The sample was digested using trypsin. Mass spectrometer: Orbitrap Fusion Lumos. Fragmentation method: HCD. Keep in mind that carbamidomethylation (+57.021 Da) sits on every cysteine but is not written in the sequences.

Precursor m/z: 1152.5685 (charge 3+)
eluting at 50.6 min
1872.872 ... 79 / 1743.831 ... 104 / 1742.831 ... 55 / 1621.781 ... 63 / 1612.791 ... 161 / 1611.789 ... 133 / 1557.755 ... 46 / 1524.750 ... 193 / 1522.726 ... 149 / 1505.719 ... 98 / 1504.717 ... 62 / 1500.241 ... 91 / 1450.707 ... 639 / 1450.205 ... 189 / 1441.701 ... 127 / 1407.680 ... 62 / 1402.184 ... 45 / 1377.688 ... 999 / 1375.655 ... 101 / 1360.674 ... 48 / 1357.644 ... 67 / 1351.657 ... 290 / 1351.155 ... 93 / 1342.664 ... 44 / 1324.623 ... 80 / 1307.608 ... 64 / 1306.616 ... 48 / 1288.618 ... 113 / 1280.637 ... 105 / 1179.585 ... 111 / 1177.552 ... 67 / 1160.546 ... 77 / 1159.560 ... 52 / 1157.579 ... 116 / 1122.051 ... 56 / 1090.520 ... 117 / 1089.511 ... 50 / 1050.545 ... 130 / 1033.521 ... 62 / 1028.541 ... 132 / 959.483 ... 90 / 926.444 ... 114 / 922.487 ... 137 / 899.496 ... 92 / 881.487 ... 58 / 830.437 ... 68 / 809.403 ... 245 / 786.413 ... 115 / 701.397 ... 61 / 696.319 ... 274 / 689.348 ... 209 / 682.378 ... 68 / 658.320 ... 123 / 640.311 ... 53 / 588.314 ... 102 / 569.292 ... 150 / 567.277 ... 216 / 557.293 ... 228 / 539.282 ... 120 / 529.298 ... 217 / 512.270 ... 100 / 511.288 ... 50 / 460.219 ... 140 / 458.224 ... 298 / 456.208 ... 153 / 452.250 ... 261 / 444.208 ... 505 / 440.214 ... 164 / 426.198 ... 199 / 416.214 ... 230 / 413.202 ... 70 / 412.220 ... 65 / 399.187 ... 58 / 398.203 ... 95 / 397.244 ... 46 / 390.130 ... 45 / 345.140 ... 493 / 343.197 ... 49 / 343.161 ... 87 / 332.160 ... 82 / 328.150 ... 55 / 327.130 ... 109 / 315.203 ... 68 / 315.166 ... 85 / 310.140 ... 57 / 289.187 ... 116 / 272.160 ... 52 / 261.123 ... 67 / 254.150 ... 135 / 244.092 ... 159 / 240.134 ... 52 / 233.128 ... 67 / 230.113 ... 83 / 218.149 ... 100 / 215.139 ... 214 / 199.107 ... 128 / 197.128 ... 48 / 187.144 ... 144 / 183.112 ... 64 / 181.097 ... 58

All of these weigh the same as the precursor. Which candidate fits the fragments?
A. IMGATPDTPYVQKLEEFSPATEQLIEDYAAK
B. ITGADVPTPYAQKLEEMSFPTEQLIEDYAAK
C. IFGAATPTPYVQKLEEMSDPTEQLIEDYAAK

Option B, ITGADVPTPYAQKLEEMSFPTEQLIEDYAAK.

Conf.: 99%
Interpreted peaks: internal-PT-H2O 181.097, a2 187.144, b2-H2O 197.128, internal-PT 199.107, b2 215.139, y2 218.149, internal-TGA 230.113, internal-PY-CO 233.128, internal-GAD 244.092, b3-H2O 254.150, internal-PY 261.123, b3 272.160, y3 289.187, internal-PTE-H2O 310.140, a4 315.203, internal-PTE 328.150, internal-PYA 332.160, internal-GADV 343.161, b4 343.197, internal-TGAD 345.140, internal-EEM 390.130, internal-DVPT 413.202, b5-H2O 440.214, y4 452.250, internal-PTEQ 456.208, b5 458.224, internal-PYAQ 460.219, a6 529.298, b6-H2O 539.282, b6 557.293, y5 567.277, internal-PTEQL 569.292, internal-PYAQK 588.314, internal-PTPYAQ 658.320, internal-PTEQLI 682.378, y12++ 689.348, y6 696.319, internal-PYAQKL 701.397, y7 809.403, y8 922.487, y9-NH3 1033.521, y9 1050.545, y10 1179.585, y11 1280.637, y23++ 1351.155, y23++ iso1 1351.657, y12 1377.688, y25-NH3++ 1441.701, y25++ 1450.205, y13 1524.750, y14 1611.789, y14 iso1 1612.791, y15 1742.831, y15 iso1 1743.831